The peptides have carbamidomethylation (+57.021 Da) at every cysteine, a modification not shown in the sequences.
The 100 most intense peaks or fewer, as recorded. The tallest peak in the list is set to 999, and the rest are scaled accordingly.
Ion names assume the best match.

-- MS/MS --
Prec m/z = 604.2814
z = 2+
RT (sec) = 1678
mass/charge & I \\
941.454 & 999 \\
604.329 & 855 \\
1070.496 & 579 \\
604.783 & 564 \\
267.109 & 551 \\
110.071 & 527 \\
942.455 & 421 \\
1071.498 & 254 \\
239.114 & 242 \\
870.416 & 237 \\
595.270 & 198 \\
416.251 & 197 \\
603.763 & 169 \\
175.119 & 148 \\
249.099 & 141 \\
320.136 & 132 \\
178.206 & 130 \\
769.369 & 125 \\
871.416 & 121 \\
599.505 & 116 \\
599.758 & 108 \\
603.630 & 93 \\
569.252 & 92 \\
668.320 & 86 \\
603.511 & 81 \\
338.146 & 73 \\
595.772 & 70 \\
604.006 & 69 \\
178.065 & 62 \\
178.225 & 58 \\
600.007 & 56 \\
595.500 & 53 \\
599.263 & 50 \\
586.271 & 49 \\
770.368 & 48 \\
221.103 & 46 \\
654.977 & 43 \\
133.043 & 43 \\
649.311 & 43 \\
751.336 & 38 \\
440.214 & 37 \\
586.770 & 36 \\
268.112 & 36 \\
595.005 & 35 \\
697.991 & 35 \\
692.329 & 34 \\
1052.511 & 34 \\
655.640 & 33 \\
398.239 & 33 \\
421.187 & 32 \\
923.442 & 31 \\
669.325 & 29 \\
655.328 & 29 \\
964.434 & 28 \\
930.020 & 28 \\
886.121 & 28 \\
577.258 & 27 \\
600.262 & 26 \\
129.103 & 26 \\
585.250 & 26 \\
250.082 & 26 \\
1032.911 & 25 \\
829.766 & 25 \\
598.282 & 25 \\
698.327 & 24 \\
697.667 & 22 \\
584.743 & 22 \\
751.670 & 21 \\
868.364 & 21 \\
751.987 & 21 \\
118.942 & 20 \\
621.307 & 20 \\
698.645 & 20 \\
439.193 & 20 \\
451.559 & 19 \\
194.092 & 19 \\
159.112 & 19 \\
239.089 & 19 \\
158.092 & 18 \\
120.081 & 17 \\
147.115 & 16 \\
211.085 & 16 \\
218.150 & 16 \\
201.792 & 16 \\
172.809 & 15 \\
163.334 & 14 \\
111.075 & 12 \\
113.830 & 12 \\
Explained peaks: 175.12 [y1 +R]; 569.25 [y4 +SCF]; 668.32 [y5 +V]; 769.37 [y6 +T]; 870.42 [y7 +T]; 941.45 [y8 +A]; 1070.50 [y9 +E]; 267.11 [b2 +HE]; 338.15 [b3 +A]; 439.19 [b4 +T]; 158.09 [y1-NH3]; 923.44 [y8-H2O]; 249.10 [b2-H2O]; 320.14 [b3-H2O]; 421.19 [b4-H2O]; 621.31 [b6-H2O]; 868.36 [b8-H2O]; 239.11 [a2]; 595.27 [precursor-H2O++]; 110.07 [immonium H]; 120.08 [immonium F]; 133.04 [immonium C(cam)]; 111.08 [immonium H 13C]; 268.11 [b2 13C]; 595.77 [precursor-H2O++ 13C]; 669.33 [y5 13C]; 770.37 [y6 13C]; 871.42 [y7 13C]; 942.46 [y8 13C]; 1071.50 [y9 13C]
Best match: HEATTVSCFR, almost certain
Calculated mass: 1206.5452 Da | Explained intensity: 58% | Bond coverage: 7 of 9 | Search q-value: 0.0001 | Precursor neutral mass: 1206.548 Da

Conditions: The material is from Macaca mulatta. The sample: material: depleted plasma; health: cortical injury of primary motor cortex; time: 14 days after injury (before second infusion). The enzyme used for digestion was trypsin. Acquisition details: instrument Orbitrap Fusion Lumos, fragmentation HCD.